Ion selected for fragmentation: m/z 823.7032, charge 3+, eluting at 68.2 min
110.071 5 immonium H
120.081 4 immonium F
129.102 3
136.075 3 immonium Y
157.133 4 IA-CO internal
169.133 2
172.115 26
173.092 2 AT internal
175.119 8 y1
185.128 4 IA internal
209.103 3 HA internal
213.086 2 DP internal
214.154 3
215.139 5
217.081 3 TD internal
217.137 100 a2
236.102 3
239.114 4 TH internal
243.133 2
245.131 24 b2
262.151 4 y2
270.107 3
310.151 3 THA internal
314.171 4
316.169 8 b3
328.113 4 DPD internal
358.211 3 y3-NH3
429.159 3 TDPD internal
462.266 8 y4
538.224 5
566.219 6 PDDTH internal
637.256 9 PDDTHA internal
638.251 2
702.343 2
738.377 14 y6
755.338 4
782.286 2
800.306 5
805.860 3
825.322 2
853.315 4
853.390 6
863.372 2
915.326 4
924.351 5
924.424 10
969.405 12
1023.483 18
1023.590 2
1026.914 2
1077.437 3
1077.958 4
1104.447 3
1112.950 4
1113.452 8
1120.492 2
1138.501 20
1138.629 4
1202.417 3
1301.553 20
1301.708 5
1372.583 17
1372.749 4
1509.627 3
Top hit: MIATDPDDTHAYN(deam)VADFESLSR 90%
Mods: deamidation on N13
Molecular formula: C105H157N27O40S
Share of listed intensity explained: 48%
Bonds covered: 6 of 21
Protein's organism: Homo sapiens
Precursor neutral mass: 2468.088 Da

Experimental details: The sample comes from Homo sapiens. Sample conditions: clinical group: histologically normal; time: adult; material: ovary; extract: basic reversed-phase peptide fractionation; method: basic reversed-phase fractionation, LTQ Orbitrap Elite; fraction: 04. The protease here was trypsin. Fragmentation = HCD.